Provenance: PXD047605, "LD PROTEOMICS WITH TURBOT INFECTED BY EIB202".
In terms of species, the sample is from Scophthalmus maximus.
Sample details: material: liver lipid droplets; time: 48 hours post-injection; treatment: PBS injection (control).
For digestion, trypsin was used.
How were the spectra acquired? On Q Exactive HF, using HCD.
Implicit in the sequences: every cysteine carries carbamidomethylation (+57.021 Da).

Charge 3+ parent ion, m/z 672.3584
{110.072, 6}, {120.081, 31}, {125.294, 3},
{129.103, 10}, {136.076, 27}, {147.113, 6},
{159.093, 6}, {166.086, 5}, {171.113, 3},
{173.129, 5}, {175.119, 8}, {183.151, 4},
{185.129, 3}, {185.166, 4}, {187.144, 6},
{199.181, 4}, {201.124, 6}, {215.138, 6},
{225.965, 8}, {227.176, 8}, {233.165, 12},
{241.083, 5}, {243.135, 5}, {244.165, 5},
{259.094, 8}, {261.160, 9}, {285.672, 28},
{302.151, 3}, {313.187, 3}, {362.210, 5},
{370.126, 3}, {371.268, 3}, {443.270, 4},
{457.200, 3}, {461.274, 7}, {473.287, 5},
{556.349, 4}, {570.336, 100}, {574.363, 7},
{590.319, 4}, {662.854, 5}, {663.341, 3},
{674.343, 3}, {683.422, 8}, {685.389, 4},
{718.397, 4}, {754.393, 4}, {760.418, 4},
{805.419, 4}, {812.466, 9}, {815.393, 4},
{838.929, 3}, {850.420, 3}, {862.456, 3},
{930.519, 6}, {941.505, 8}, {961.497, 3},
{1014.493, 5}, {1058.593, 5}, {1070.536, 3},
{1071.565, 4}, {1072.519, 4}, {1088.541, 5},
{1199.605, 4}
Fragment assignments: 120.081 [immonium F], 173.129 [int TV-28], 175.119 [y1], 199.181 [int LL-28], 201.124 [int TV], 215.138 [int LE-28], 227.176 [int LL], 233.165 [a2], 241.083 [int EE-18], 243.135 [int LE], 259.094 [int EE], 261.160 [b2], 285.672 [y5^2], 362.210 [b3], 443.270 [b4-18], 461.274 [b4], 473.287 [y4], 556.349 [b5-18], 570.336 [y5], 574.363 [b5], 683.422 [y6], 812.466 [y7], 941.505 [y8], 1070.536 [y9], 1199.605 [y10]
Best candidate: IFTVLLEEEEEIPANIR
Posterior probability: 0.99
Also possible: none in contention
Formula: C91H147N21O30; Theoretical neutral mass: 2014.0623 Da; Error: -4.4 ppm; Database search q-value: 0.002; Peptide ends: one end was not made by the enzyme